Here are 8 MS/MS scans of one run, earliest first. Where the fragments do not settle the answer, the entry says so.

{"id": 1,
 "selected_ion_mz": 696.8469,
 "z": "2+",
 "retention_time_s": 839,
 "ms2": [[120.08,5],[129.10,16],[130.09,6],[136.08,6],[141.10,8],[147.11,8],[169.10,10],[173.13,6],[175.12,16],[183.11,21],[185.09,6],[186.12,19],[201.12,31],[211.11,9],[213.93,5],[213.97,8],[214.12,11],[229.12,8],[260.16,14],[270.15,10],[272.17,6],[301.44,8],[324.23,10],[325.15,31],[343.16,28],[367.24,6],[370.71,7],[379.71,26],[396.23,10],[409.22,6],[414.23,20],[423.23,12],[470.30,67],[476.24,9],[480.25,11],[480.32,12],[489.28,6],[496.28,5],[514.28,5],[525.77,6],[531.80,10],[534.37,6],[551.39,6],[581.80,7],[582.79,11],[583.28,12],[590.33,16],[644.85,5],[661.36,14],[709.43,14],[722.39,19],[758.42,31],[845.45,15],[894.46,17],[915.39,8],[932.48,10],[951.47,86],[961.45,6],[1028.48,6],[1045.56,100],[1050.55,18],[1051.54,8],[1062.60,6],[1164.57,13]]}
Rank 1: EVNVGGDGK[Carbamidomethyl]ASFR
Posterior probability: 70%
Assigned peaks: {"120.08": "F immonium", "175.12": "y1", "201.12": "a2", "211.11": "b2-H2O", "214.12": "int(VGG)", "229.12": "b2", "325.15": "b3-H2O", "343.16": "b3", "409.22": "y3", "476.24": "y9++", "480.25": "y4", "525.77": "y10++", "582.79": "y11++", "722.39": "y6", "894.46": "y8", "951.47": "y9", "1050.55": "y10", "1164.57": "y11"}

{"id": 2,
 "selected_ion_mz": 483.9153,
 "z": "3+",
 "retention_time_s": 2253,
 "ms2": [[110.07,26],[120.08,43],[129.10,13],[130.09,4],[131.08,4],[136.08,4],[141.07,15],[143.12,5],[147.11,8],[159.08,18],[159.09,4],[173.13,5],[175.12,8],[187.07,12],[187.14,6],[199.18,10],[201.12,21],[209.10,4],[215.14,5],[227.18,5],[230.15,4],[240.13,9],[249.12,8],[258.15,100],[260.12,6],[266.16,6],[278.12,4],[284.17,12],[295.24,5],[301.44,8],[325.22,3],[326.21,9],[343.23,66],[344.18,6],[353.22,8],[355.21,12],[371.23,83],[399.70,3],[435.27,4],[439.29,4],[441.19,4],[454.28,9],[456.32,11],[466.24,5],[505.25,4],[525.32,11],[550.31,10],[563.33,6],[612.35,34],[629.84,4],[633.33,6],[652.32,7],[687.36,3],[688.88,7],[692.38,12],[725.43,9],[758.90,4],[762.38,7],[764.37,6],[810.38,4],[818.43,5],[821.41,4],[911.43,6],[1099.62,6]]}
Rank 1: RIFSEEHDLFR as its M+1 isotope
Posterior probability: 65%
Assigned peaks: {"110.07": "H immonium", "120.08": "F immonium", "175.12": "y1", "344.18": "y5++", "399.70": "y6-H2O++", "435.27": "y3", "550.31": "y4", "633.33": "b5", "687.36": "y5", "762.38": "b6"}

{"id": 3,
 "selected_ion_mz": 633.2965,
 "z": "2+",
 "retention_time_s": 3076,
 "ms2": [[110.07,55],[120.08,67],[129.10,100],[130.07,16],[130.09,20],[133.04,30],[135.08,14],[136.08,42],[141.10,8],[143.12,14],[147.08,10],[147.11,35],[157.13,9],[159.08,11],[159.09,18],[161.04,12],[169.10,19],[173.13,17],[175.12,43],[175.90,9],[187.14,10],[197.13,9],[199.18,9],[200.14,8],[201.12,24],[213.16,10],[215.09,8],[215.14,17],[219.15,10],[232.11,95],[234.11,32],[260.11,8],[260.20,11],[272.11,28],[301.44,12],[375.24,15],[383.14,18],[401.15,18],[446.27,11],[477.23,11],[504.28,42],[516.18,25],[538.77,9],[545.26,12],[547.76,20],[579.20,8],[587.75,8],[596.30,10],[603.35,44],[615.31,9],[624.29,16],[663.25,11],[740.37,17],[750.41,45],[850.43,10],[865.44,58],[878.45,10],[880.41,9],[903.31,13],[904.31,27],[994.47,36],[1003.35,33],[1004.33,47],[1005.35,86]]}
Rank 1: C[Pyro-carbamidomethyl]KEDFVESLR
Posterior probability: 75%
Assigned peaks: {"120.08": "F immonium", "175.12": "y1", "272.11": "b2", "375.24": "y3", "383.14": "b3-H2O", "401.15": "b3", "504.28": "y4", "516.18": "b4", "603.35": "y5", "624.29": "parent-H2O++", "663.25": "b5", "750.41": "y6", "865.44": "y7", "994.47": "y8"}

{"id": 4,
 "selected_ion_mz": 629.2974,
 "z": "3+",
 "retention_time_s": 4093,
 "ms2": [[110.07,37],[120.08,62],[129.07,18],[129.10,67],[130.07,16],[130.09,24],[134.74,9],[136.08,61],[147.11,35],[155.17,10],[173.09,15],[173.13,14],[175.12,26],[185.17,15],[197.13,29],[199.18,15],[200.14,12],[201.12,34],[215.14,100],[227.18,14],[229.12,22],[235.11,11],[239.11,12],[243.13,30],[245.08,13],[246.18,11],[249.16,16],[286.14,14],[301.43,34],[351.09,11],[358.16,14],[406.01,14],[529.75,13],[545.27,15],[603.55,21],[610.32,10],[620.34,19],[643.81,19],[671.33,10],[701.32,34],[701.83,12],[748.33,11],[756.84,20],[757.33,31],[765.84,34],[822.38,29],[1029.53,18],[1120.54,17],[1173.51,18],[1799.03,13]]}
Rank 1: EIIEDLN[Deamidated]NC[Carbamidomethyl]LNHC[Carbamidomethyl]IK
Posterior probability: 90%
Alternatives: EIIEDLNN[Deamidated]C[Carbamidomethyl]LNHC[Carbamidomethyl]IK - 5%
Too few site-determining ions to place the modification firmly.
Bond coverage: 8 of 14; Residues the ladder does not order: E1-I2, N8-L10, N11-I14
Assigned peaks for the leading candidate: {"110.07": "H immonium", "129.10": "y1-H2O", "130.09": "y1-NH3", "147.11": "y1", "215.14": "a2", "243.13": "b2", "358.16": "int(IED)", "529.75": "y8++", "643.81": "y10++", "671.33": "y5", "701.32": "y11++", "756.84": "y12-H2O++", "757.33": "y12-NH3++", "765.84": "y12++", "822.38": "y13++", "1173.51": "y9"}

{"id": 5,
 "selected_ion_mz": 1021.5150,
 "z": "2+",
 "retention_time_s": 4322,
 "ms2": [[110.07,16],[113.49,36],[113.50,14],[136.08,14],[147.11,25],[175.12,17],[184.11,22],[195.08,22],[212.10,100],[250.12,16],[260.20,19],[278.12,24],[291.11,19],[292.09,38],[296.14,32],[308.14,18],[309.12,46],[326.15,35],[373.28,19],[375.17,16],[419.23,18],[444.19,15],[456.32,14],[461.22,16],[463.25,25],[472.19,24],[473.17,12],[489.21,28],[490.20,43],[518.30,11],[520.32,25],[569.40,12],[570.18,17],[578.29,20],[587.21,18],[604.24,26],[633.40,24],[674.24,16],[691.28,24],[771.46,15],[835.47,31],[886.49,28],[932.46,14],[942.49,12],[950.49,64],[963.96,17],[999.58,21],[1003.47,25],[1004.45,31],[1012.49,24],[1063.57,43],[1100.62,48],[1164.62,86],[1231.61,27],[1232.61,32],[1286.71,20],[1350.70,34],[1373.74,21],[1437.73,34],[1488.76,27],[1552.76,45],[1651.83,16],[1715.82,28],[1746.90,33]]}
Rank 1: ASHPTESMLQSLLEVSQGK
Posterior probability: 35%
Assigned peaks: {"110.07": "H immonium", "147.11": "y1", "296.14": "b3", "419.23": "y4", "518.30": "y5", "942.49": "y17++", "1746.90": "y16"}

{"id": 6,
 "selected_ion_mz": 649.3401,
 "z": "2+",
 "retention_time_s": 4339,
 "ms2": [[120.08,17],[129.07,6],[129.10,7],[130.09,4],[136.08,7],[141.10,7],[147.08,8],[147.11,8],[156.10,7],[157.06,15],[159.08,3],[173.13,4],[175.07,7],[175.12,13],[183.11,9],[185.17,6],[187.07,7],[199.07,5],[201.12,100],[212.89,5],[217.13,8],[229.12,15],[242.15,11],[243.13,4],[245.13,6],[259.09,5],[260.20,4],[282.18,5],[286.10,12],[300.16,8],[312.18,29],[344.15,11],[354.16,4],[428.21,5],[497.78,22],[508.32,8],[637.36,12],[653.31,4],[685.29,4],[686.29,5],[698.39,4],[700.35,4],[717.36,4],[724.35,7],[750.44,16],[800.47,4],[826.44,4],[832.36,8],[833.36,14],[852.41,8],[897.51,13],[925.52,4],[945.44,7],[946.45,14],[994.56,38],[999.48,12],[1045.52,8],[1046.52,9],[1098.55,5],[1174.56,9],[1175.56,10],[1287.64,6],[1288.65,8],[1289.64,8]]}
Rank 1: SSEPFLETFLK
Posterior probability: 99%
Bond coverage: 8 of 10; Residues the ladder does not order: T8-F9
Assigned peaks: {"120.08": "F immonium", "129.10": "y1-H2O", "130.09": "y1-NH3", "147.08": "a2", "147.11": "y1", "157.06": "b2-H2O", "175.07": "b2", "260.20": "y2", "286.10": "b3-H2O", "497.78": "y8++", "508.32": "y4", "637.36": "y5", "750.44": "y6", "897.51": "y7", "994.56": "y8"}

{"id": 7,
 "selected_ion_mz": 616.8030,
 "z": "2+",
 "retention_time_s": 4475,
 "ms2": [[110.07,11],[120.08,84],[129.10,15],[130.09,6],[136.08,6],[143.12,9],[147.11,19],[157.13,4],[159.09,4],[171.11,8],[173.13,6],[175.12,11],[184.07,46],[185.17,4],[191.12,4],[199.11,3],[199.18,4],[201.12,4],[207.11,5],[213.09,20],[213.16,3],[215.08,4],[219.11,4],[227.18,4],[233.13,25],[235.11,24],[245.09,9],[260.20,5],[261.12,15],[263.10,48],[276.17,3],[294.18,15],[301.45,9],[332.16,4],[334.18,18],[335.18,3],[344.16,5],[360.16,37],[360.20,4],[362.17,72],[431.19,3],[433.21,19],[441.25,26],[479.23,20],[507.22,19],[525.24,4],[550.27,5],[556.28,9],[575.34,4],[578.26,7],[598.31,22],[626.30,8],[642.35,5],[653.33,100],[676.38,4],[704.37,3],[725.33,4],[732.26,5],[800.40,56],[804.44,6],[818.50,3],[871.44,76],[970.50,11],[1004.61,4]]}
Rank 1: [Formyl]-SFVAFPDFFK
Posterior probability: 70%
Alternatives: S[Formyl]FVAFPDFFK - 15%
Too few site-determining ions to place the modification firmly.
Assigned peaks for the leading candidate: {"120.08": "F immonium", "129.10": "y1-H2O", "130.09": "y1-NH3", "143.12": "int(VA-CO)", "147.11": "y1", "171.11": "int(VA)", "191.12": "int(AF-CO)", "213.09": "int(PD)", "219.11": "int(AF)", "235.11": "a2", "245.09": "b2-H2O", "263.10": "b2", "276.17": "y2-H2O", "294.18": "y2", "334.18": "a3", "344.16": "b3-H2O", "360.16": "int(FPD)", "362.17": "b3", "431.19": "int(AFPD)", "433.21": "b4", "441.25": "y3", "507.22": "int(FPDF)", "556.28": "y4", "653.33": "y5", "800.40": "y6", "871.44": "y7", "970.50": "y8"}

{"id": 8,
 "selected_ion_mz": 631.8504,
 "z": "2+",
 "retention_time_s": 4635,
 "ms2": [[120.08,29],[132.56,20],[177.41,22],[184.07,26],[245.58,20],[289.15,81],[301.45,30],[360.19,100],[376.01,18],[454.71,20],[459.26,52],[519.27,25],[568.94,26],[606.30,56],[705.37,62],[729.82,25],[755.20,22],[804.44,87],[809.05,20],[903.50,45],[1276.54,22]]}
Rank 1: [Formyl]-FLAVVVSALC[Carbamidomethyl]R
Posterior probability: 90%
Bond coverage: 6 of 10; Residues the ladder does not order: F1-L2, A8-R11
Assigned peaks: {"120.08": "F immonium", "289.15": "b2", "360.19": "b3", "459.26": "b4", "519.27": "y4", "606.30": "y5", "705.37": "y6", "804.44": "y7", "903.50": "y8"}

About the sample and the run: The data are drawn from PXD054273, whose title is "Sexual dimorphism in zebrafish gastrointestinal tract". Organism(s): Danio rerio. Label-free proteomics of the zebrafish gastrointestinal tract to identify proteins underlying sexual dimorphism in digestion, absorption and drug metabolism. The sample: material: gastrointestinal tract. Protease used: trypsin. Fragment spectra were generated by HCD and measured on Q Exactive HF.